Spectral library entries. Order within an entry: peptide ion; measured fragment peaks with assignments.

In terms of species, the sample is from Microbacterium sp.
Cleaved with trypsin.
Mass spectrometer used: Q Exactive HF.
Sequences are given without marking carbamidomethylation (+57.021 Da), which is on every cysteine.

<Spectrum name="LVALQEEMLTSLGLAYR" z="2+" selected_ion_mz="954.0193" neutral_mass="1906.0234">
<masses>157.134 175.119 185.129 185.165 213.160 242.150 284.198 313.186 338.180 409.223 579.327 779.442 880.485 993.574 994.578 1124.615 1125.609 1253.652 1254.657 1382.707 1383.704 1493.740 1494.724 1510.743 1511.750 1624.831 1695.874</masses>
<heights>12.4 41.0 20.9 61.5 78.3 23.9 100.0 13.2 7.0 6.9 36.1 26.2 45.1 26.3 31.3 9.6 43.0 11.7 34.6 35.3 73.6 11.9 10.6 10.5 61.3 10.5 28.6</heights>
<label>"internal AL-CO" "y1" "internal AL" "a2" "b2" "internal LQ" "b3" "internal ALQ" "y2" "y3" "y5" "y7" "y8" "y9" "y9 13C" "y10" "" "y11" "" "y12" "" "y13-NH3" "" "y13" "" "" ""</label>
</Spectrum>
Probability: 99%

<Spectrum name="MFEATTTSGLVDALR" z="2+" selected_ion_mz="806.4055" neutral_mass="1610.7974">
<masses>120.081 136.076 206.101 251.122 277.119 279.116 359.243 408.157 461.204 743.444 830.474 931.525 1032.568 1133.610 1204.652 1333.678</masses>
<heights>13.7 23.8 16.0 100.0 17.4 45.6 17.0 26.3 15.3 25.4 44.7 53.3 58.3 42.0 24.3 18.0</heights>
<label>"imm. F" "" "" "a2" "internal FE" "b2" "y3" "b3" "" "y7" "y8" "y9" "y10" "y11" "y12" "y13"</label>
</Spectrum>
Probability: 99%